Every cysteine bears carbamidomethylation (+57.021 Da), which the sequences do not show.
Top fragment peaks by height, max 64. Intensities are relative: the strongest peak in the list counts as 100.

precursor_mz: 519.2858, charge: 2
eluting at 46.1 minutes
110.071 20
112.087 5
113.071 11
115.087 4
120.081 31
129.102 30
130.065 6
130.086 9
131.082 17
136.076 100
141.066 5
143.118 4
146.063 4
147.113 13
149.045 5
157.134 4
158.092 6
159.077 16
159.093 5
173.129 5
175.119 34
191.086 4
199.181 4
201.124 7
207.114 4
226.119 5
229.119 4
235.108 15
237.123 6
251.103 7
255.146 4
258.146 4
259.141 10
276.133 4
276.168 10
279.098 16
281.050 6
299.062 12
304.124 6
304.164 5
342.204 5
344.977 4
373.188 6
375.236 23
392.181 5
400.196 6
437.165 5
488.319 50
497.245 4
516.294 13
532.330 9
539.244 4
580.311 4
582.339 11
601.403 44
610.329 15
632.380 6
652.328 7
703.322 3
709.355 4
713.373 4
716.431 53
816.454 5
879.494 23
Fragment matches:
112.087: imm R-NH3
131.082: a2+
136.076: imm Y
141.066: b2-H2O+
158.092: y1-NH3+
159.077: b2+
173.129: int VT-CO
175.119: y1+
201.124: int VT
229.119: int DI
251.103: int YD-CO
259.141: y2-NH3+
276.168: y2+
279.098: int YD
342.204: int DIL
375.236: y3+
392.181: int YDI
437.165: b4+
488.319: y4+
601.403: y5+
716.431: y6+
879.494: y7+
Putative peptide: GTYDILVTR
Probability: 0.99
Runners-up: none in contention
Elemental formula: C46H76N12O15; Mass error: +1.7 ppm; Cleavages seen: 7 of 8; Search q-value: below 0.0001; Residues the ladder does not order: G1-T2

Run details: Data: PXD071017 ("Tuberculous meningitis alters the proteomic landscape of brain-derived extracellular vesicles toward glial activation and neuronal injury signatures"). In terms of species, the sample is from Oryctolagus cuniculus. Conditions of this sample: material: brain-derived extracellular vesicles. Protease: trypsin. What were the spectra measured on? Orbitrap Exploris 240.